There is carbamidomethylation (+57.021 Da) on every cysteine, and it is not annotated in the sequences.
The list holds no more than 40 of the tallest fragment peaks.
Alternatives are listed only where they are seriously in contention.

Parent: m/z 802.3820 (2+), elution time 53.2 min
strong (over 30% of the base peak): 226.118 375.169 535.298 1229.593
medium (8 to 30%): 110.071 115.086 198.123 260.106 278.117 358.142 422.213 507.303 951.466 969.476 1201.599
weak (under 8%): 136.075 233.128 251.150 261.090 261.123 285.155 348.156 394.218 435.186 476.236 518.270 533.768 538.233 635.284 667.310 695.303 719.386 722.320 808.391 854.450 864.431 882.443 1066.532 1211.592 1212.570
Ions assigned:
- y2, 278.117
- y3, 375.169
- y4, 538.233
- y5, 635.284
- y6, 722.320
- b3, 285.155
- b4, 422.213
- b5, 535.298
- b7, 719.386
- b8, 882.443
- b9, 969.476
- b10, 1066.532
- b10^2+, 533.768
- b11, 1229.593
- y2-H2O, 260.106
- y2-NH3, 261.090
- y3-NH3, 358.142
- b5-NH3, 518.270
- b8-H2O, 864.431
- b9-H2O, 951.466
- b9-H2O^2+, 476.236
- b11-H2O, 1211.592
- b11-NH3, 1212.570
- a4, 394.218
- a5, 507.303
- a8, 854.450
- a11, 1201.599
- int PQ-CO, 198.123
- int PQ, 226.118
- int PY-CO, 233.128
- int LH, 251.150
- int PY, 261.123
- int PSY, 348.156
- int PSYS, 435.186
- int PSYSPY, 695.303
- imm(H), 110.071
- imm(Y), 136.075
Top hit: NGLHLPSYSPYPQM, 99%
Modifications: none | Precursor mass error: -0.4 ppm | Explained intensity: 97% | Cleavages seen: 9 of 13 | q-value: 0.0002 | From protein: Cupin type-1 domain-containing protein (GLYMA_13G123500, A0A0R0GMV1) | Neutral mass: 1602.749 Da | Peptide ends: one end was not made by the enzyme | Order not fixed by the main ion series: N1-L3, P6-S7, Q13-M14

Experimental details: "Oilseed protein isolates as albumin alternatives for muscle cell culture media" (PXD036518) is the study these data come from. The digesting enzyme was trypsin. These are HCD spectra acquired on Orbitrap Exploris 480.